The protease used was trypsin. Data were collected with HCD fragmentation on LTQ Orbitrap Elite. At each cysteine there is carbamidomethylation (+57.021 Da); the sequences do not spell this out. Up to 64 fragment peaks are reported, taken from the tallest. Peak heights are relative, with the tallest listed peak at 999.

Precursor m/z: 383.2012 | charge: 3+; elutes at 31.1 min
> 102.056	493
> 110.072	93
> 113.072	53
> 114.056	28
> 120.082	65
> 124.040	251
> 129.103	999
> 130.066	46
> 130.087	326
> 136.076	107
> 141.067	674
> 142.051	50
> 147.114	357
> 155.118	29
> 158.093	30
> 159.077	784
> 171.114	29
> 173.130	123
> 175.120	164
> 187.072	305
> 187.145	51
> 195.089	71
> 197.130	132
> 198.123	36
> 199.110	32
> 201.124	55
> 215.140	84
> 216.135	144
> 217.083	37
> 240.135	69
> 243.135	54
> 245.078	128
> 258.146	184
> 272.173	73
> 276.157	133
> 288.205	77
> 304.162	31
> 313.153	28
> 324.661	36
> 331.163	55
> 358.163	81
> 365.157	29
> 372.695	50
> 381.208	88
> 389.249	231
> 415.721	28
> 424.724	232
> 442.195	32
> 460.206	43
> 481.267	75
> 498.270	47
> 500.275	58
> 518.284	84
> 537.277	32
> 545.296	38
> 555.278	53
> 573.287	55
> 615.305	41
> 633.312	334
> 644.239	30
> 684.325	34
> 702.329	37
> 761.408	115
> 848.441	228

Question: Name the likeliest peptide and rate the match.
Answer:
#1 GELSKDELEK [very high]

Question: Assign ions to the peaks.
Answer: 147.114 y1 +K, 276.157 y2 +E, 518.284 y4 +EL, 633.312 y5 +D, 761.408 y6 +K, 381.208 y6^2+, 848.441 y7 +S, 424.724 y7^2+, 481.267 y8^2+ +L, 187.072 b2 +GE, 258.146 b5^2+ +LSK, 129.103 y1-H2O, 130.087 y1-NH3, 130.066 y2-NH3^2+, 500.275 y4-H2O, 615.305 y5-H2O, 372.695 y6-NH3^2+, 415.721 y7-H2O^2+, 537.277 y9-NH3^2+, 159.077 a2, 173.130 internal LS-CO, 198.123 internal SK-H2O, 201.124 internal LS, 215.140 internal EL-CO, 216.135 internal SK, 217.083 internal DE-CO, 243.135 internal EL, 245.078 internal DE, 313.153 internal SKD-H2O, 331.163 internal SKD, 358.163 internal DEL, 460.206 internal SKDE, 102.056 imm. E

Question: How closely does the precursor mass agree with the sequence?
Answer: The calculated m/z is 383.1996, so the error is +4.3 ppm.